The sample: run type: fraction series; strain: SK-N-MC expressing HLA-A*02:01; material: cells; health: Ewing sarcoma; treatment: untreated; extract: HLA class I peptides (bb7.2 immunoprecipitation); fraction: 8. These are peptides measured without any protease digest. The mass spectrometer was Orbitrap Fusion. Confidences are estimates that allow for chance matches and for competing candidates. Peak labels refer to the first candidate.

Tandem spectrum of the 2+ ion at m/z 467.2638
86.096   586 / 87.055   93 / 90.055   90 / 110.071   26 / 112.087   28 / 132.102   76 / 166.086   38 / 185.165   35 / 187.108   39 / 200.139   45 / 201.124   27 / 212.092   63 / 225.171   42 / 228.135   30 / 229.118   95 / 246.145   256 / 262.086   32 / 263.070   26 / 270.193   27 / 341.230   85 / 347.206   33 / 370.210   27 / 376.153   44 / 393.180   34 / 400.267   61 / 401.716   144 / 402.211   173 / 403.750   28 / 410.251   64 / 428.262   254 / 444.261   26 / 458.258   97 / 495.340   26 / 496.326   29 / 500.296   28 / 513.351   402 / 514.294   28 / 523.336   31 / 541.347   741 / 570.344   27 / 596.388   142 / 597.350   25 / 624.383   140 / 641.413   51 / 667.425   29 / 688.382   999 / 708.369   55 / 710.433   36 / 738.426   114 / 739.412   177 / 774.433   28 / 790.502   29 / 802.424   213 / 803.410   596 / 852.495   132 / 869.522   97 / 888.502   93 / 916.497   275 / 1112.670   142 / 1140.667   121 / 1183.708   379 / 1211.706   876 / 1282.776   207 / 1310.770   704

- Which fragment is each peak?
  132.102 [y1], 246.145 [y2], 393.180 [y3], 270.193 [b2], 341.230 [b3], 428.262 [b4], 541.347 [b5], 688.382 [b6], 802.424 [b7], 401.716 [b7^2], 228.135 [y2-H2O], 229.118 [y2-NH3], 376.153 [y3-NH3], 410.251 [b4-H2O], 523.336 [b5-H2O], 624.383 [b6-CH4SO], 738.426 [b7-CH4SO], 400.267 [a4], 513.351 [a5], 774.433 [a7], 458.258 [parent-H2O^2], 86.096 [immonium L/I], 87.055 [immonium N], 112.087 [immonium R-NH3]

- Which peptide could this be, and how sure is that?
  RLASLM(+15.99)NL
ID confidence: 99%

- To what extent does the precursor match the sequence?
  A theoretical m/z of 467.2629 puts the error at +1.8 ppm.

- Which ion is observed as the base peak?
  mz=688.382; ion=b6; description=the first 6 residues (RLASLM), charge 1+

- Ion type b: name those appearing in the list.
  b2, b3, b4, b5, b6 and b7.